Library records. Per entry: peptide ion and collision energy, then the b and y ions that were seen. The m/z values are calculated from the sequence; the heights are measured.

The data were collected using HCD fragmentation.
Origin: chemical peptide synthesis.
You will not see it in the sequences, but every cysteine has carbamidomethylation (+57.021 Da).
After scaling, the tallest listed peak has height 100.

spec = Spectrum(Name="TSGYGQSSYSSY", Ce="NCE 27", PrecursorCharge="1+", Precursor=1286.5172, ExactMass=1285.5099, MZ=np.array([182.081, 189.087, 246.108, 269.113, 356.145, 409.172, 466.193, 519.209, 594.252, 606.241, 681.284, 693.273, 768.316, 821.331, 878.353, 931.379, 1018.411, 1041.416, 1098.438, 1105.443, 1185.469]), RelativeIntensity=np.array([4, 6, 16, 19, 29, 39, 29, 27, 100, 20, 81, 40, 64, 29, 77, 69, 40, 30, 56, 26, 11]), label=["y1", "b2", "b3", "y2", "y3", "b4", "b5", "y4", "b6", "y5", "b7", "y6", "b8", "y7", "y8", "b9", "b10", "y9", "y10", "b11", "y11"])

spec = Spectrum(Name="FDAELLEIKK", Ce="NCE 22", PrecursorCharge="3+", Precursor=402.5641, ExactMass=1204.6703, MZ=np.array([147.113, 194.650, 259.171, 263.103, 275.208, 315.713, 334.140, 372.255, 388.292, 436.776, 463.182, 472.295, 517.334, 529.808, 576.266, 630.419, 689.350, 743.503, 872.545]), RelativeIntensity=np.array([7, 3, 2, 25, 6, 5, 3, 9, 11, 9, 8, 80, 30, 100, 12, 18, 2, 18, 7]), label=["y1", "y3 2+", "y4 2+", "b2", "y2", "y5 2+", "b3", "y6 2+", "y3", "y7 2+", "b4", "y8 2+", "y4", "y9 2+", "b5", "y5", "b6", "y6", "y7"])

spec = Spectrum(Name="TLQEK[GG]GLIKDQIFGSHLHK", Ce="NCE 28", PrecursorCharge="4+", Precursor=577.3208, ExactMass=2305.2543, MZ=np.array([147.113, 215.139, 284.172, 397.256, 472.240, 474.933, 591.307, 612.348, 621.347, 637.343, 655.354, 678.368, 684.878, 698.048, 711.896, 714.378, 735.743, 741.420, 796.949, 825.437]), RelativeIntensity=np.array([57, 76, 17, 8, 8, 12, 11, 29, 10, 8, 51, 55, 16, 100, 15, 26, 22, 16, 19, 46]), label=["y1", "b2", "y2", "y3", "b4", "y12 3+", "y10 2+", "y15 3+", "y5", "b16 3+", "y11 2+", "y6", "b11 2+", "y17 3+", "y12 2+", "b5", "y18 3+", "b12 2+", "y14 2+", "y7"])

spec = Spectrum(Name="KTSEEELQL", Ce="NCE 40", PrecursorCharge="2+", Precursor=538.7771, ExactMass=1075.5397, MZ=np.array([132.102, 230.150, 260.160, 317.182, 446.225, 575.267, 704.310, 817.394, 945.452]), RelativeIntensity=np.array([60, 9, 10, 4, 15, 32, 100, 25, 4]), label=["y1", "b2", "y2", "b3", "b4", "b5", "b6", "b7", "b8"])

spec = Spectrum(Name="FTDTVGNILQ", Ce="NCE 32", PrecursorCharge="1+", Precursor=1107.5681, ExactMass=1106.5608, MZ=np.array([147.076, 249.123, 260.160, 364.150, 373.245, 465.198, 487.287, 564.266, 621.288, 643.377, 735.331, 848.415, 961.499]), RelativeIntensity=np.array([40, 54, 96, 49, 4, 100, 1, 43, 33, 3, 57, 71, 4]), label=["y1", "b2", "y2", "b3", "y3", "b4", "y4", "b5", "b6", "y6", "b7", "b8", "b9"])

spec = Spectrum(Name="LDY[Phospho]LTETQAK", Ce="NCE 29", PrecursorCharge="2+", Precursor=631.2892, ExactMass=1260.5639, MZ=np.array([147.113, 218.150, 229.118, 346.208, 447.256, 472.148, 574.747, 576.299, 585.232, 677.346, 686.280, 790.430, 815.322, 1033.460, 1148.487]), RelativeIntensity=np.array([14, 13, 33, 10, 36, 81, 32, 40, 16, 100, 5, 49, 6, 65, 65]), label=["y1", "y2", "b2", "y3", "y4", "b3", "y9 2+", "y5", "b4", "y6", "b5", "y7", "b6", "y8", "y9"])

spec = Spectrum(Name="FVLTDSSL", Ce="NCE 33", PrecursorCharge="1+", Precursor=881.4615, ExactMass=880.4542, MZ=np.array([132.102, 247.144, 306.166, 360.228, 421.193, 461.276, 522.241, 576.303, 635.325, 663.335]), RelativeIntensity=np.array([2, 100, 11, 22, 4, 12, 12, 8, 9, 3]), label=["y1", "b2", "y3", "b3", "y4", "b4", "y5", "b5", "y6", "b6"])

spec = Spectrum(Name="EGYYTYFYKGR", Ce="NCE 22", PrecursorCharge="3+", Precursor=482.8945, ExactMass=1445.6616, MZ=np.array([187.071, 232.140, 262.153, 335.687, 360.235, 417.219, 467.743, 523.299, 549.274, 630.806, 659.317, 670.367, 833.430]), RelativeIntensity=np.array([1, 1, 2, 7, 2, 29, 100, 4, 71, 14, 6, 6, 2]), label=["b2", "y2", "y4 2+", "y5 2+", "y3", "y6 2+", "y7 2+", "y4", "y8 2+", "y9 2+", "y10 2+", "y5", "y6"])

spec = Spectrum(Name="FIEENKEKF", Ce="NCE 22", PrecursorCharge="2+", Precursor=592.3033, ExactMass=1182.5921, MZ=np.array([166.086, 294.181, 423.224, 509.764, 518.769, 761.383, 890.425, 923.447, 1018.520]), RelativeIntensity=np.array([33, 24, 8, 28, 30, 14, 100, 7, 26]), label=["y1", "y2", "y3", "b8 2+", "y8 2+", "b6", "b7", "y7", "b8"])

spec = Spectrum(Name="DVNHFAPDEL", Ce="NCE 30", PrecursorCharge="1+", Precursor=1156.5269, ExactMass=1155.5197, MZ=np.array([329.146, 466.204, 473.224, 544.261, 613.273, 684.310, 828.389, 896.390, 942.432, 1025.432]), RelativeIntensity=np.array([3, 84, 12, 7, 91, 100, 8, 7, 4, 6]), label=["b3", "b4", "y4", "y5", "b5", "b6", "y7", "b8", "y8", "b9"])

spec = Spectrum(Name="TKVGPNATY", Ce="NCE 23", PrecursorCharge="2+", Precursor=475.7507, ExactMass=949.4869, MZ=np.array([182.081, 230.150, 283.129, 329.218, 334.690, 354.166, 385.214, 386.240, 483.293, 565.262, 597.336, 622.283, 668.373, 721.352, 769.420, 849.446]), RelativeIntensity=np.array([91, 63, 48, 21, 11, 3, 31, 15, 1, 22, 11, 27, 56, 73, 100, 5]), label=["y1", "b2", "y2", "b3", "b7 2+", "y3", "b8 2+", "b4", "b5", "y5", "b6", "y6", "b7", "y7", "b8", "y8"])

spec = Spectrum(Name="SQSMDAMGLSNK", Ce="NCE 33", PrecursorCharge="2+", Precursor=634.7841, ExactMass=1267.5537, MZ=np.array([147.113, 216.098, 261.156, 303.130, 348.188, 461.272, 518.293, 549.197, 591.268, 649.334, 720.371, 835.398, 966.438, 1053.470]), RelativeIntensity=np.array([10, 100, 15, 27, 45, 10, 41, 1, 1, 27, 30, 39, 23, 81]), label=["y1", "b2", "y2", "b3", "y3", "y4", "y5", "b5", "y11 2+", "y6", "y7", "y8", "y9", "y10"])

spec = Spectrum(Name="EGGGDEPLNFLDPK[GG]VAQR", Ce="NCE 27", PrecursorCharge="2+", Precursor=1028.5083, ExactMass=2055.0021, MZ=np.array([175.119, 303.178, 374.215, 416.141, 473.283, 545.184, 642.237, 651.352, 707.894, 715.421, 755.321, 756.420, 812.474, 820.941, 869.364, 906.966, 927.501, 935.476, 963.987, 1016.432, 1040.585, 1129.516, 1187.653, 1244.543, 1301.696, 1414.780, 1511.833, 1682.802]), RelativeIntensity=np.array([5, 4, 20, 3, 8, 8, 2, 3, 1, 2, 7, 27, 100, 3, 5, 1, 35, 3, 2, 7, 24, 5, 21, 10, 20, 4, 26, 1]), label=["y1", "y2", "y3", "b5", "y4", "b6", "b7", "y10 2+", "y11 2+", "y5", "b8", "y12 2+", "y6", "y13 2+", "b9", "y15 2+", "y7", "y16 2+", "y17 2+", "b10", "y8", "b11", "y9", "b12", "y10", "y11", "y12", "b15"])